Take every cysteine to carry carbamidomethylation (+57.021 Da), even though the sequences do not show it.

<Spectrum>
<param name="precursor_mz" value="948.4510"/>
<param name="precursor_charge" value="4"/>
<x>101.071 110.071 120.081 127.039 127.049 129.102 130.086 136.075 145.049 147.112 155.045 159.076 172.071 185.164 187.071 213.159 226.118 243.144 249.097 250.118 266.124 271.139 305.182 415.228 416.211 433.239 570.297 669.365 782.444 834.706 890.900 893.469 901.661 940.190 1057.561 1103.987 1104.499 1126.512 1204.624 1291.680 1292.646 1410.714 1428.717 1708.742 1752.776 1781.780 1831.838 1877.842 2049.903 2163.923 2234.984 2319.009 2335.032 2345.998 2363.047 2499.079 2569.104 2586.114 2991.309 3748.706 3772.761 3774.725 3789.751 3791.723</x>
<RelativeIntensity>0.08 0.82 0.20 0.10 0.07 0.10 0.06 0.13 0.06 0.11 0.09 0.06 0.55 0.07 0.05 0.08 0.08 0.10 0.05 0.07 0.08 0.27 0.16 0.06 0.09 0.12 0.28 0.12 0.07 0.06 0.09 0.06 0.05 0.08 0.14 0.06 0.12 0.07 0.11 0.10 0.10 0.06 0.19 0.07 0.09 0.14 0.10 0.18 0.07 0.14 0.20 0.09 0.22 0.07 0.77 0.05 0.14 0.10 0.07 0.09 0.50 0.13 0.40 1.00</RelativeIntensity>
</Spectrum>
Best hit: GNVFTNYQTGTILFGEPATNAQHSFFQLVHQGTK with a calcium ion in place of two protons (+37.947 Da) (unlocalised) (confidence 40%)
Assignments: 147.112 = y1, 305.182 = y3, 433.239 = y4, 570.297 = y5, 669.365 = y6, 782.444 = y7, 1057.561 = y9, 1204.624 = y10, 1291.680 = y11, 1428.717 = y12, 172.071 = b2, 271.139 = b3, 1877.842 = b17, 2049.903 = b19, 2163.923 = b20, 2234.984 = b21, 2363.047 = b22, 129.102 = y1-H2O, 130.086 = y1-NH3, 415.228 = y4-H2O, 416.211 = y4-NH3, 893.469 = y8-NH3, 1410.714 = y12-H2O, 155.045 = b2-NH3, 2345.998 = b22-NH3, 2569.104 = b24-H2O, 2991.309 = b27-H2O, 243.144 = a3, 159.076 = int. TG, 185.164 = int. LV-CO, 213.159 = int. LV, 266.124 = int. QH, 101.071 = immonium Q, 110.071 = immonium H, 120.081 = immonium F, 136.075 = immonium Y

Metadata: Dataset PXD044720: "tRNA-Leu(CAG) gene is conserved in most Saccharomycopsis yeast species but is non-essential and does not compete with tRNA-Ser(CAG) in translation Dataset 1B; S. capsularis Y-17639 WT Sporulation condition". Taxon: Saccharomycopsis capsularis. The sample: strain: Y-17639; genotype: wild type; material: cells; medium: YM agar; time: 24 days; condition: sporulation. The protease used was trypsin. What were the spectra measured on? Q Exactive. Multiply charged fragments may be listed at their singly charged m/z, since the data were charge-deconvoluted.